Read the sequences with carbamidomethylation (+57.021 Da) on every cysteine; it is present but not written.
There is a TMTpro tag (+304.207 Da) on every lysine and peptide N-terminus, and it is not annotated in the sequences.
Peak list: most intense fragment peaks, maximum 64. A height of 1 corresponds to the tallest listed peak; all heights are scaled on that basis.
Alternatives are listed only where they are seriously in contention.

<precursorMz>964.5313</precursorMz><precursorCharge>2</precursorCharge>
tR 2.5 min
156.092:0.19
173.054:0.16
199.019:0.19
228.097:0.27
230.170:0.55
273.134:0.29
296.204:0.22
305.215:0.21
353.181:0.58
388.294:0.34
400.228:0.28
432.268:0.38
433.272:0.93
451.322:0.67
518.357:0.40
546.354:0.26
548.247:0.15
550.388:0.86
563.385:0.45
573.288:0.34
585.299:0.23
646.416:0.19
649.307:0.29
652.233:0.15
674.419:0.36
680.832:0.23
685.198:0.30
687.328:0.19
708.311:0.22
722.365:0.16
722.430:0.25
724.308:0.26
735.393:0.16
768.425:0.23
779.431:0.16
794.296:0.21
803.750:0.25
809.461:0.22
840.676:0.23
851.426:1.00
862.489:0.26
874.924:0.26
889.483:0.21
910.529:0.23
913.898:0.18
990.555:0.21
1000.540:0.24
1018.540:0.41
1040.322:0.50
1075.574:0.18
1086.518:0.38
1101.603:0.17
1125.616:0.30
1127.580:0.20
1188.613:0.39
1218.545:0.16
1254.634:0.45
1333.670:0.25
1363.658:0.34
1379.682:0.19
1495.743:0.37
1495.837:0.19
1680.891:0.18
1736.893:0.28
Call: QLQESQTSGDVK
Assignment confidence: near certain
Chemical formula: C69[13C]14H140N18[15N]4O29 | Error: -1.4 ppm | Intensity explained: 34% | Backbone bonds with an ion: 9 of 11 | Protein: Dystonin (DST, Q03001) | Position in protein: 1535-1546 | Species: Homo sapiens
Fragment ions:
156.092:0.19 = ?
173.054:0.16 = ?
199.019:0.19 = ?
228.097:0.27 = ?
230.170:0.55 = ?
273.134:0.29 = ?
296.204:0.22 = ?
305.215:0.21 = intact tag
353.181:0.58 = ?
388.294:0.34 = ?
400.228:0.28 = ?
432.268:0.38 = ?
433.272:0.93 = b1
451.322:0.67 = y1
518.357:0.40 = a2
546.354:0.26 = b2
548.247:0.15 = ?
550.388:0.86 = y2
563.385:0.45 = ?
573.288:0.34 = ?
585.299:0.23 = ?
646.416:0.19 = a3
649.307:0.29 = ?
652.233:0.15 = ?
674.419:0.36 = b3
680.832:0.23 = ?
685.198:0.30 = ?
687.328:0.19 = ?
708.311:0.22 = ?
722.365:0.16 = ?
722.430:0.25 = y4
724.308:0.26 = ?
735.393:0.16 = ?
768.425:0.23 = ?
779.431:0.16 = ?
794.296:0.21 = ?
803.750:0.25 = ?
809.461:0.22 = y5
840.676:0.23 = ?
851.426:1.00 = ?
862.489:0.26 = ?
874.924:0.26 = ?
889.483:0.21 = ?
910.529:0.23 = y6
913.898:0.18 = ?
990.555:0.21 = a6
1000.540:0.24 = b6-H2O
1018.540:0.41 = b6
1040.322:0.50 = ?
1075.574:0.18 = ?
1086.518:0.38 = ?
1101.603:0.17 = b7-H2O
1125.616:0.30 = y8
1127.580:0.20 = ?
1188.613:0.39 = b8-H2O
1218.545:0.16 = ?
1254.634:0.45 = y9
1333.670:0.25 = ?
1363.658:0.34 = ?
1379.682:0.19 = ?
1495.743:0.37 = ?
1495.837:0.19 = ?
1680.891:0.18 = ?
1736.893:0.28 = ?

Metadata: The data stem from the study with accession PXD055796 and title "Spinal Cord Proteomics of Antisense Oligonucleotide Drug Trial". The sample derives from Homo sapiens. Sample conditions: run type: fraction series; material: spinal cord tissue; extract: high-pH reversed-phase peptide fraction; fraction: 62. The proteins underwent trypsin digestion. The peptide ions were fragmented by HCD; the mass spectrometer was Orbitrap Astral.